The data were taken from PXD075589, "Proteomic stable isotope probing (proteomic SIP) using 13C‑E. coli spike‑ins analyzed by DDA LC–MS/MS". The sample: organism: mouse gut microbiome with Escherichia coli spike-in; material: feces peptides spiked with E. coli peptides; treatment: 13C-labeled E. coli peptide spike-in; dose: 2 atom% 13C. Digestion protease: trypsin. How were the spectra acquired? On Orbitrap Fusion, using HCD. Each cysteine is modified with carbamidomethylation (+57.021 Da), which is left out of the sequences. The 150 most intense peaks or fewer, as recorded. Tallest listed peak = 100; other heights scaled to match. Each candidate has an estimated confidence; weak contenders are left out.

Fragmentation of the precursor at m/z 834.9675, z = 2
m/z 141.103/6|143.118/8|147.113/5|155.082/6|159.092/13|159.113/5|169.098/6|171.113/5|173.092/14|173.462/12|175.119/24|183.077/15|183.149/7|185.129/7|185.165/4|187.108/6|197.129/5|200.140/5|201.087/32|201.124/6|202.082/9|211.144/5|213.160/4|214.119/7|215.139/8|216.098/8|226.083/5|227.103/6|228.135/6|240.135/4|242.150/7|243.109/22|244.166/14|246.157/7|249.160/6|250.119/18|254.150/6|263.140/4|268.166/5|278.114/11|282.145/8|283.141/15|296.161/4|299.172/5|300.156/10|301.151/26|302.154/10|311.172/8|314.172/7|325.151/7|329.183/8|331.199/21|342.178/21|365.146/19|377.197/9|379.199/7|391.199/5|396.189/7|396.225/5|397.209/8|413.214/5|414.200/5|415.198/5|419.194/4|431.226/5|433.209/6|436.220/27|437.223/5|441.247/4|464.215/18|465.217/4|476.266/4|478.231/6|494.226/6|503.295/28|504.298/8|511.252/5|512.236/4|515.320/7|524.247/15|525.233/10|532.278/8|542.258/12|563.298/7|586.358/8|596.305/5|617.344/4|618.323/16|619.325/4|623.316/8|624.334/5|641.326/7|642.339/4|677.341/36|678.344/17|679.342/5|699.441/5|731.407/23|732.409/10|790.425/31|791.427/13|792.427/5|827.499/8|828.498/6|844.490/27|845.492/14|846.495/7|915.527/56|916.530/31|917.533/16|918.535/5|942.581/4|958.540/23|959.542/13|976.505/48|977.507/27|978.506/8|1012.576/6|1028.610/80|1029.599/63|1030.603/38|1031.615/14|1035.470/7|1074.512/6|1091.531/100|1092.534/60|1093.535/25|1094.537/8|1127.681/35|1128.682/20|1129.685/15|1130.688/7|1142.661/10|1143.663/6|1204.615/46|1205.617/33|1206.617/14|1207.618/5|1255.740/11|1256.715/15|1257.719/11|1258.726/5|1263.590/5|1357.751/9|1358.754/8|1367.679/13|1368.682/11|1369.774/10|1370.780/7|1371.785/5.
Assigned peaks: y1+ +R at 175.119; y5+ at 503.295; y6+ +D at 618.323; y7+ +L at 731.407; y8+ +L at 844.490; y9+ +A at 915.527; y10+ +I at 1028.610; y11+ +V at 1127.681; y12+ +Q at 1255.740; y13+ +N at 1369.774; b2+ +EA at 201.087; b3+ +V at 300.156; b4+ +N at 414.200; b5+ +Q at 542.258; b6+ +V at 641.326; b2-H2O+ at 183.077; b3-H2O+ at 282.145; b4-H2O+ at 396.189; b5-H2O+ at 524.247; b5-NH3+ at 525.233; b6-H2O+ at 623.316; a2+ at 173.092; SGA internal at 216.098; GAL internal at 242.150; SGAL internal at 329.183; VNQ internal at 342.178; AVNQ internal at 413.214; VNQV internal at 441.247; y5+ 13C at 504.298; y6+ 13C at 619.325; y7+ 13C at 732.409; y8+ 13C at 845.492; y8+ 13C2 at 846.495; y9+ 13C at 916.530; y9+ 13C2 at 917.533; y9+ 13C3 at 918.535; y11+ 13C at 1128.682; y11+ 13C2 at 1129.685; y11+ 13C3 at 1130.688; y13+ 13C at 1370.780; y13+ 13C2 at 1371.785
Peptide matches:
1. EAVNQVIALLDSGALR: 99%
Modified residues: none
Chemical formula: C72H125N21O24
Theoretical neutral mass: 1667.9206 Da
Mass error: -0.1 ppm
Bonds covered: 11 of 15
Observed mass: 1667.920 Da
Order taken from the database: E1-A2, S12-L15
Another precursor seems to contribute: VSNYIDWINSVMAR [z=2] - b2+ at 187.108; y2+ at 246.157; b3+ at 301.151; y3+ at 377.197; b4+ at 464.215; y4+ at 476.266; y5+ at 563.298; y6+ at 677.341; y7+ at 790.425; y8+ at 976.505; y9+ at 1091.531; y10+ at 1204.615; y11+ at 1367.679